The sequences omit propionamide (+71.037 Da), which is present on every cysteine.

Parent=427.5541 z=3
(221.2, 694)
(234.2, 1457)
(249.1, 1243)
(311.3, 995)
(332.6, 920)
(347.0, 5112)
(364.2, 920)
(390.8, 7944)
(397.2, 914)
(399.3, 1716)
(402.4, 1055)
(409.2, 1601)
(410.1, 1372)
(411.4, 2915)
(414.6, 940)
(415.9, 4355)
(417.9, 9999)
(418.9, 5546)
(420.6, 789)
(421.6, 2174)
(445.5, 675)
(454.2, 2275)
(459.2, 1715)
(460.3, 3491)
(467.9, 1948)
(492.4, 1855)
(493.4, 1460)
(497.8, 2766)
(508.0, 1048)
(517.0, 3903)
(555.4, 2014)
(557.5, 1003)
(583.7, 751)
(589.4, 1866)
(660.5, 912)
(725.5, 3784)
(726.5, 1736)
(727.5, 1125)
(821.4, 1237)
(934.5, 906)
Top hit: [Gln->pyro-Glu]-QHDKEAEIISK
Assignment confidence: high, 99%
Elemental formula: C55H89N15O20; Error: -0.3 ppm; Share of listed intensity explained: 43%; Species: Clostridioides difficile; Neutral mass: 1279.640 Da
Fragment ions:
(221.2, 694) <a2>
(234.2, 1457) <y2>
(249.1, 1243) <b2>
(311.3, 995) <b5²⁺>
(332.6, 920) <?>
(347.0, 5112) <b6²⁺>
(364.2, 920) <b3>
(390.8, 7944) <y10³⁺>
(397.2, 914) <?>
(399.3, 1716) <?>
(402.4, 1055) <b7-H2O²⁺>
(409.2, 1601) <?>
(410.1, 1372) <?>
(411.4, 2915) <b7²⁺>
(414.6, 940) <?>
(415.9, 4355) <?>
(417.9, 9999) <?>
(418.9, 5546) <?>
(420.6, 789) <?>
(421.6, 2174) <parent-H2O³⁺>
(445.5, 675) <?>
(454.2, 2275) <?>
(459.2, 1715) <?>
(460.3, 3491) <y4>
(467.9, 1948) <b8²⁺>
(492.4, 1855) <?>
(493.4, 1460) <?>
(497.8, 2766) <?>
(508.0, 1048) <?>
(517.0, 3903) <y9²⁺>
(555.4, 2014) <?>
(557.5, 1003) <?>
(583.7, 751) <?>
(589.4, 1866) <y5>
(660.5, 912) <y6>
(725.5, 3784) <?>
(726.5, 1736) <?>
(727.5, 1125) <?>
(821.4, 1237) <b7>
(934.5, 906) <b8>

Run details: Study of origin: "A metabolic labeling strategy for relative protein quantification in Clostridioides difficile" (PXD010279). Species sampled: Clostridioides difficile 630. Proteins were digested with trypsin. Which instrument and fragmentation? LTQ Orbitrap Velos and CID. Fragments were measured at unit resolution, so match them within 0.5 m/z.